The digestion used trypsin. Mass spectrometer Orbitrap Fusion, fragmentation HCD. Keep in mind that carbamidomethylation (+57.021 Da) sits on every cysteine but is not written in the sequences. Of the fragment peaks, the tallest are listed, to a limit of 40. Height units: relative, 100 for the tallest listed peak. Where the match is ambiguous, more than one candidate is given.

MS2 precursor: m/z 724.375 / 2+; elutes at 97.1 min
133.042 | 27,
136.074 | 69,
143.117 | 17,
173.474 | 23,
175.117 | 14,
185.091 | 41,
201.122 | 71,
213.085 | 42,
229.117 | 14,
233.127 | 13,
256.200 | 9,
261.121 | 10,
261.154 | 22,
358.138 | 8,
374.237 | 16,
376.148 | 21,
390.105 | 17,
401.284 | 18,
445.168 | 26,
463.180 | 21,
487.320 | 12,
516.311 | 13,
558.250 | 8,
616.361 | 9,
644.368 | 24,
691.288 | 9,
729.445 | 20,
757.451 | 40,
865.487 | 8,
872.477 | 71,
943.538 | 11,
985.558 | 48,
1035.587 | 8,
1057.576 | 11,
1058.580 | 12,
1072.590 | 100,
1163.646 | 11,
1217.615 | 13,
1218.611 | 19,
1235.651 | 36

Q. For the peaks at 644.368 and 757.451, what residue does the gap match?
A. The gap equals 113.083 and corresponds to leucine or isoleucine (L/I), which has a residue mass of 113.084.

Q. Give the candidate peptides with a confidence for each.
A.
- DPYSLDIQDLLR: 99%

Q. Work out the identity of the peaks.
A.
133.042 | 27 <?>,
136.074 | 69 <immonium Y>,
143.117 | 17 <?>,
173.474 | 23 <?>,
175.117 | 14 <y1>,
185.091 | 41 <a2>,
201.122 | 71 <internal SL>,
213.085 | 42 <b2>,
229.117 | 14 <internal LD>,
233.127 | 13 <internal PY-CO>,
256.200 | 9 <?>,
261.121 | 10 <internal PY>,
261.154 | 22 <?>,
358.138 | 8 <b3-H2O>,
374.237 | 16 <?>,
376.148 | 21 <b3>,
390.105 | 17 <?>,
401.284 | 18 <y3>,
445.168 | 26 <b4-H2O>,
463.180 | 21 <b4>,
487.320 | 12 <?>,
516.311 | 13 <y4>,
558.250 | 8 <b5-H2O>,
616.361 | 9 <?>,
644.368 | 24 <y5>,
691.288 | 9 <b6>,
729.445 | 20 <?>,
757.451 | 40 <y6>,
865.487 | 8 <?>,
872.477 | 71 <y7>,
943.538 | 11 <?>,
985.558 | 48 <y8>,
1035.587 | 8 <?>,
1057.576 | 11 <?>,
1058.580 | 12 <?>,
1072.590 | 100 <y9>,
1163.646 | 11 <?>,
1217.615 | 13 <?>,
1218.611 | 19 <?>,
1235.651 | 36 <y10>

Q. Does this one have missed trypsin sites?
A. There are none.

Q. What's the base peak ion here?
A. It is y9 at m/z 1072.590: the last 9 residues (SLDIQDLLR), charge 1+.